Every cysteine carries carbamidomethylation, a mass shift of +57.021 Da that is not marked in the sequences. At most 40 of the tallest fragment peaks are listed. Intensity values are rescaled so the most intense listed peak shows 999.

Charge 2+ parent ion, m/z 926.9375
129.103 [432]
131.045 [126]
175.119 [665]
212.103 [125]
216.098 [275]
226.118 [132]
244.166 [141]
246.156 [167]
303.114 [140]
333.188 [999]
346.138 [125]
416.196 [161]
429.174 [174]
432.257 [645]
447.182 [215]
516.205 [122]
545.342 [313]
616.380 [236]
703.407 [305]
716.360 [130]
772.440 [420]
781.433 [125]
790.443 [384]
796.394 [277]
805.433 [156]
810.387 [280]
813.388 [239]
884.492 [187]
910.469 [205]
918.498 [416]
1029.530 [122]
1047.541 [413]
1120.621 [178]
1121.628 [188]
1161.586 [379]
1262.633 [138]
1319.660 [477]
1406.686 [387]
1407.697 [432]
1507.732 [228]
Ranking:
* (carb)-SSQTSGTNEQSSAIVSAR (confidence 99%)
Elemental formula: C71H121N25O33 | Calculated mass: 1851.8559 Da | Explained intensity: 72% | Bond coverage: 16 of 17 | Protein: General vesicular transport factor p115 (USO1, O60763) | Species: Homo sapiens | Precursor neutral mass: 1851.860 Da | Residues whose order the peaks leave open: S2-Q3
Peak annotations: 333.188 (y3), 175.119 (y1), 432.257 (y4), 1319.660 (y13), 1407.697 (y14 isotope), 772.440 (y8-18), 918.498 (y9), 1047.541 (y10), 1406.686 (y14), 790.443 (y8), 1161.586 (y11), 545.342 (y5), 703.407 (y7), 216.098 (internal-SQ), 616.380 (y6), 1507.732 (y15), 447.182 (b4), 429.174 (b4-18), 246.156 (y2), 1262.633 (y12), 131.045 (b1), 346.138 (b3), 516.205 (b5-18), 1029.530 (y10-18)

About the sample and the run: organism=Homo sapiens. Sample conditions: material: lung tissue; clinical group: lung squamous cell carcinoma tumor; method: label-free LC-MS/MS, Q Exactive, basic reversed-phase fractionation; fraction: bRPLC fraction 12. The peptides result from digestion with trypsin. Fragmentation by HCD.